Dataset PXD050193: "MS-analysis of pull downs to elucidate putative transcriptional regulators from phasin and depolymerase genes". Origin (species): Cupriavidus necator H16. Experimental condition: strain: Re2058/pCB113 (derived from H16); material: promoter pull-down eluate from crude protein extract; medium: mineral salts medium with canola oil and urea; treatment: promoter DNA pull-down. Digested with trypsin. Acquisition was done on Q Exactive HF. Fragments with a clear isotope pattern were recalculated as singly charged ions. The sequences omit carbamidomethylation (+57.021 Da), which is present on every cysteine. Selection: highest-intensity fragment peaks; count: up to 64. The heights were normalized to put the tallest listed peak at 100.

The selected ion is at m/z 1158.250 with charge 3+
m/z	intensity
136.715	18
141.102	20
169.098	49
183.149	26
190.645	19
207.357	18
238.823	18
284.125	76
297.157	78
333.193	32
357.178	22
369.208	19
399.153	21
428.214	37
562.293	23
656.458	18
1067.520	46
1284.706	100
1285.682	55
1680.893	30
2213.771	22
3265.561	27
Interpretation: GLADAPGQGSAAAPAQAAATDPADLPSPIAGTVQTWK
Est. probability: 0.60
Close rivals: none
Annotated peaks:
  333.193 y2
  562.293 y4
  1284.706 y12
  1680.893 y16
  357.178 b4
  428.214 b5
  1067.520 b13
  284.125 int(DAP)
  297.157 int(PAQ)
  399.153 int(DPAD)